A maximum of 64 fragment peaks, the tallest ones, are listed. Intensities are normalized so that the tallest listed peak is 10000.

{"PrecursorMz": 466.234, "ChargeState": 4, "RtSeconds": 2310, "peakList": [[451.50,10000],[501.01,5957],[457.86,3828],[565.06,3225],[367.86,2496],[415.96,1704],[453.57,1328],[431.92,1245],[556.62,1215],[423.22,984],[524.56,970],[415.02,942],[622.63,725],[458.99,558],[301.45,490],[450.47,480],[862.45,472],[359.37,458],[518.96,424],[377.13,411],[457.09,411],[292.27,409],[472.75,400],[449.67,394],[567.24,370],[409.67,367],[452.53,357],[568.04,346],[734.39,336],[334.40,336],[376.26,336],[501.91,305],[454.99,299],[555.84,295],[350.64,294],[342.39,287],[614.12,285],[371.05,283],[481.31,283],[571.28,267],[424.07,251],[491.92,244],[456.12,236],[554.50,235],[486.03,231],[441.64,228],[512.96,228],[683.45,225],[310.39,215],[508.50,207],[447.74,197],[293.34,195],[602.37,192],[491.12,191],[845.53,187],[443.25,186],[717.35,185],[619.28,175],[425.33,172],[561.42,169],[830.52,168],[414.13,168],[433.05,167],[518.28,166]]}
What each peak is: 683.45 is y5, 415.96 is y6 2+ +F, 451.50 is y7 2+ +A, 501.01 is y8 2+ +V, 565.06 is y9 2+ +Q, 453.57 is y11 3+ +ND, 524.56 is y13 3+ +VN, 292.27 is b2 +YK, 734.39 is b6, 367.86 is b6 2+, 862.45 is b7 +Q, 431.92 is b7 2+
Putative peptide: YKVNNDQVAFEELHR
Estimated probability: 99%
Mods: none
Molecular formula: C82H124N24O26
Calculated mass: 1860.9119 Da
Intensity explained: 57%
Bonds covered: 7 of 14
Stretches of unproven order: Y1-K2, V3-N4, N5-D6, E11-R15

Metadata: Sample source (organism): Magallana gigas. enzyme=trypsin. The experiment used CID for fragmentation. MS2 resolution: low (0.5 m/z tolerance).